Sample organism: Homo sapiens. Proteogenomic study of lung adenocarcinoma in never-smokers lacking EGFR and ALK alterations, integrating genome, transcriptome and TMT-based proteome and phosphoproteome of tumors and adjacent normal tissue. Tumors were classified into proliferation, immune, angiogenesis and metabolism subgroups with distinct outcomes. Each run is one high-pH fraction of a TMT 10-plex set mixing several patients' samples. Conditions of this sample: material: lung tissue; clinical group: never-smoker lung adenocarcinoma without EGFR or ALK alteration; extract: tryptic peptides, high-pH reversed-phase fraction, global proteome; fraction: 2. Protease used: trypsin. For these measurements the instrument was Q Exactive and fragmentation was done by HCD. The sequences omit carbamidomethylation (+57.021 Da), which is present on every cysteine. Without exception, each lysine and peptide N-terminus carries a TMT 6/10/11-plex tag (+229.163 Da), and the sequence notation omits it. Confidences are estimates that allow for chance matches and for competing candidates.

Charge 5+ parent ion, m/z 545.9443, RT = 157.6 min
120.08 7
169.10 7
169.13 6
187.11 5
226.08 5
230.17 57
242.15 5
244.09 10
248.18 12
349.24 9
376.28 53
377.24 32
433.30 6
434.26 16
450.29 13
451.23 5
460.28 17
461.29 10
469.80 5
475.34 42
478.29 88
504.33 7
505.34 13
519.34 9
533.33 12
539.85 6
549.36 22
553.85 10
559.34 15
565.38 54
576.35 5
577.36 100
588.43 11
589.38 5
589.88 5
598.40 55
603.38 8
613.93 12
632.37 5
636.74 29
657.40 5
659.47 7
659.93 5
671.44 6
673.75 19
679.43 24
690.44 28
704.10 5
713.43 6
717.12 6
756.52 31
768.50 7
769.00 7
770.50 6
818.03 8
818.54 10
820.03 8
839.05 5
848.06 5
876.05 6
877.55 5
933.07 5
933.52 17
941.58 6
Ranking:
  FTVLQDVPVRDLKPAIVK (confidence 99%)
Modifications: only the fixed ones; Elemental formula: C119[13C]12H220N27[15N]3O31; Mass error: -0.9 ppm; Explained intensity: 75%; Cleavages seen: 14 of 17; From protein: Alpha-2-macroglobulin (A2M, P01023); Taxon: Homo sapiens
Peak annotations: 120.08 [imm. F], 169.10 [internal PA], 230.17 [tag ion], 242.15 [internal LQ], 244.09 [internal QD], 349.24 [a1], 376.28 [y1], 377.24 [b1], 450.29 [a2], 460.28 [b2-H2O], 475.34 [y2], 478.29 [b2], 549.36 [a3], 559.34 [b3-H2O], 565.38 [y11 3+], 577.36 [b3], 588.43 [y3], 598.40 [y12 3+], 613.93 [y7 2+], 636.74 [y13 3+], 657.40 [b13 3+], 659.47 [y4], 671.44 [y8 2+], 679.43 [y14 3+], 690.44 [b4], 713.43 [b15 3+], 717.12 [y15 3+], 756.52 [y5], 839.05 [y11-NH3 2+], 933.52 [b6]